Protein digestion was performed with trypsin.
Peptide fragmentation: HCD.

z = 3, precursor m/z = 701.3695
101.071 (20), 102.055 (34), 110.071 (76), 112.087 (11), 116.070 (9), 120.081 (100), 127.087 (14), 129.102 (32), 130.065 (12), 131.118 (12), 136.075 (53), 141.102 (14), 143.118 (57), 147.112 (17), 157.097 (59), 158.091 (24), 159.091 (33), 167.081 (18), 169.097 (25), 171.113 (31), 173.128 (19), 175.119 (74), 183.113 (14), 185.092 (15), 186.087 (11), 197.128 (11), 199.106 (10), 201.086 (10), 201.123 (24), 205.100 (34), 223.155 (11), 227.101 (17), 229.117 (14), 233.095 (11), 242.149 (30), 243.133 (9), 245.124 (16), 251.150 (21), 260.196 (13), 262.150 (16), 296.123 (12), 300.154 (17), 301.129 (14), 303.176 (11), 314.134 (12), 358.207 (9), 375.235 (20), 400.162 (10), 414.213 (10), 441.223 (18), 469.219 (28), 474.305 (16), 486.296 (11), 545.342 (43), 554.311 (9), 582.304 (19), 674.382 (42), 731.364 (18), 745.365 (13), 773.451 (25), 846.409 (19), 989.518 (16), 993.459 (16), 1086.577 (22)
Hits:
1. VAPAYHLYTPSEVEAVISR, 99%
Modified residues: none
Formula: C96H148N24O29
Calculated mass: 2101.0844 Da
Precursor mass error: +1.1 ppm
Bonds covered: 10 of 18
Stretches of unproven order: V1-A2, P3-T9, S11-E12
Explained peaks: 175.119 [y1+]; 262.150 [y2+]; 375.235 [y3+]; 474.305 [y4+]; 545.342 [y5+]; 674.382 [y6+]; 773.451 [y7+]; 989.518 [y9+]; 1086.577 [y10+]; 171.113 [b2+]; 158.091 [y1-NH3+]; 245.124 [y2-NH3+]; 358.207 [y3-NH3+]; 143.118 [a2+]; 296.123 [internal PSE-H2O]; 300.154 [internal VEA]; 314.134 [internal PSE]; 414.213 [internal YHL]; 469.219 [internal PAYH]; 582.304 [internal PAYHL]; 745.365 [internal PAYHLY]; 102.055 [imm E]; 110.071 [imm H]; 112.087 [imm R-NH3]; 136.075 [imm Y]